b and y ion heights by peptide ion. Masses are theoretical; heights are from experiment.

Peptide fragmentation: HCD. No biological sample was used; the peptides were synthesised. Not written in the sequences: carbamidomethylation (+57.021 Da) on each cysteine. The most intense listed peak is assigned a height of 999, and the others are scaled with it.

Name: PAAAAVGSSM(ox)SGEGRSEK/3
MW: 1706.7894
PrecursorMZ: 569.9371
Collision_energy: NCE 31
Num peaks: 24
147.113 52 y1
169.097 547 b2
240.134 354 b3
311.171 215 b4
363.187 35 y3
382.208 211 b5
425.207 38 y8 2+
481.277 97 b6
498.724 98 y9 2+
538.298 35 b7
542.240 88 y10 2+
576.310 58 y5
585.756 87 y11 2+
614.267 425 y12 2+
663.801 425 y13 2+
699.320 450 y14 2+
705.353 49 y6
734.838 469 y15 2+
762.374 184 y7
770.357 999 y16 2+
805.876 671 y17 2+
849.406 167 y8
996.441 66 y9
1227.527 108 y12

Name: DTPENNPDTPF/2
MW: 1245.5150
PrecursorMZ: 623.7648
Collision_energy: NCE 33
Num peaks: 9
166.086 227 y1
217.082 64 b2
263.139 999 y2
314.135 76 b3
364.187 61 y3
443.177 9 b4
576.266 52 y5
671.263 29 b6
768.316 33 b7

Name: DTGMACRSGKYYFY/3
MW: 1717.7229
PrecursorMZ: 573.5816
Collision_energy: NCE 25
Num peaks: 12
182.081 343 y1
217.082 204 b2
274.103 38 b3
329.150 74 y2
405.144 15 b4
492.213 10 y3
542.267 21 y8 2+
622.282 55 y9 2+
657.800 261 y10 2+
723.321 114 y11 2+
751.831 999 y12 2+
802.355 14 y13 2+

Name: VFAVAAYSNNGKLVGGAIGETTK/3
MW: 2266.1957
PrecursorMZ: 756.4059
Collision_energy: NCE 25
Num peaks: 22
147.113 23 y1
247.144 486 b2
318.181 589 b3
349.208 37 y3
417.250 160 b4
488.287 106 b5
535.272 81 y5
559.324 61 b6
587.346 35 y12 2+
611.814 38 b12 2+
668.356 54 b13 2+
722.387 53 b7
729.899 52 y15 2+
773.415 238 y16 2+
833.436 312 y9
854.947 340 y17 2+
890.465 595 y18 2+
925.984 999 y19 2+
932.505 80 y10
975.518 404 y20 2+
1011.037 750 y21 2+
1084.571 93 y22 2+

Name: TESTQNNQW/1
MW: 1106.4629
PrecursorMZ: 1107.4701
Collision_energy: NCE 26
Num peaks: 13
231.098 59 b2
318.130 43 b3
333.156 172 y2
419.177 37 b4
447.199 136 y3
547.236 173 b5
561.242 356 y4
661.279 362 b6
689.300 241 y5
775.322 542 b7
790.348 191 y6
877.380 262 y7
903.380 999 b8

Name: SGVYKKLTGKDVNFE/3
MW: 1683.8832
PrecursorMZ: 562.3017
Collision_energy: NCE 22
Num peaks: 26
145.061 63 b2
148.060 999 y1
244.129 144 b3
295.129 757 y2
332.195 11 b6 2+
388.737 154 b7 2+
407.193 23 b4
409.172 33 y3
439.261 77 b8 2+
455.219 42 y8 2+
511.761 42 y9 2+
531.819 39 b10 2+
535.287 35 b5
575.809 25 y10 2+
589.332 123 b11 2+
638.867 163 b12 2+
639.856 89 y11 2+
663.382 57 b6
695.888 801 b13 2+
721.388 300 y12 2+
769.422 933 b14 2+
770.922 70 y13 2+
799.433 31 y14 2+
808.384 55 y7
909.431 56 y8
1022.515 9 y9

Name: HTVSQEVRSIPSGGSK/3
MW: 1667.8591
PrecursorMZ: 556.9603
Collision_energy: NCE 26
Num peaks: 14
147.113 77 y1
234.145 19 y2
239.114 342 b2
338.182 26 b3
494.283 519 y10 2+
532.273 139 y6
569.304 51 b10 2+
666.349 207 y13 2+
682.315 155 b6
689.857 20 b13 2+
715.884 962 y14 2+
718.368 75 b14 2+
761.884 93 b15 2+
766.407 999 y15 2+

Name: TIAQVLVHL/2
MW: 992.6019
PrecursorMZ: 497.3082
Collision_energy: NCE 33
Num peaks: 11
132.102 64 y1
215.139 538 b2
269.161 999 y2
286.176 68 b3
368.229 261 y3
414.235 23 b4
481.313 195 y4
580.382 268 y5
708.440 92 y6
779.477 731 y7
892.561 20 y8

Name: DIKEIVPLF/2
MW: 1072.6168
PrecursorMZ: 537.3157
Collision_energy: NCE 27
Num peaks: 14
166.086 430 y1
229.118 25 b2
279.170 123 y2
349.708 31 b6 2+
357.213 39 b3
376.223 686 y3
398.234 189 b7 2+
475.292 88 y4
486.256 83 b4
599.340 214 b5
698.408 999 b6
795.461 54 b7
845.513 81 y7
908.545 275 b8

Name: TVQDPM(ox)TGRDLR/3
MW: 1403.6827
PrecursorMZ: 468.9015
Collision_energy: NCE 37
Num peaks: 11
175.119 119 y1
201.123 93 b2
288.203 999 y2
308.680 32 y5 2+
359.204 47 y6 2+
403.230 18 y3
432.721 12 y7 2+
481.248 297 y8 2+
538.761 15 y9 2+
602.791 44 y10 2+
717.400 15 y6

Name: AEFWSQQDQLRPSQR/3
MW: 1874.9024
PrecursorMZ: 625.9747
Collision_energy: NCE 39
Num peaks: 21
175.119 335 y1
201.087 537 b2
244.135 13 y4 2+
303.178 36 y2
322.185 17 y5 2+
348.155 55 b3
378.727 40 y6 2+
390.210 33 y3
442.757 559 y7 2+
487.262 582 y4
500.270 88 y8 2+
534.235 37 b4
564.299 143 y9 2+
628.329 153 y10 2+
643.363 23 y5
671.845 999 y11 2+
764.884 393 y12 2+
838.419 169 y13 2+
884.506 26 y7
999.533 15 y8
1127.592 12 y9

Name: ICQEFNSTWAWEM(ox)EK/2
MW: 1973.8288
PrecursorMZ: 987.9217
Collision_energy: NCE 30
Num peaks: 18
147.113 80 y1
274.122 999 b2
276.155 87 y2
402.181 285 b3
423.191 426 y3
531.223 495 b4
552.233 782 y4
678.292 85 b5
738.313 885 y5
809.350 962 y6
851.364 78 y13 2+
995.429 737 y7
1096.477 453 y8
1183.509 623 y9
1297.552 489 y10
1444.620 419 y11
1573.663 112 y12
1701.721 111 y13

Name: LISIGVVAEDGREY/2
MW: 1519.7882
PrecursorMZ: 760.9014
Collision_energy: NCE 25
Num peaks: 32
182.081 30 y1
227.175 443 b2
311.124 27 y2
314.207 366 b3
427.292 59 b4
467.225 26 y3
469.714 14 y8 2+
484.313 104 b5
524.246 180 y4
547.759 21 y10 2+
583.381 191 b6
604.301 71 y11 2+
605.843 22 b12 2+
639.273 222 y5
647.817 228 y12 2+
670.364 94 b13 2+
682.450 127 b7
704.359 24 y13 2+
753.487 42 b8
768.316 372 y6
839.353 901 y7
882.529 18 b9
938.421 999 y8
997.556 21 b10
1037.490 250 y9
1054.578 7 b11
1094.511 973 y10
1207.595 154 y11
1210.679 41 b12
1294.627 547 y12
1339.722 13 b13
1407.711 9 y13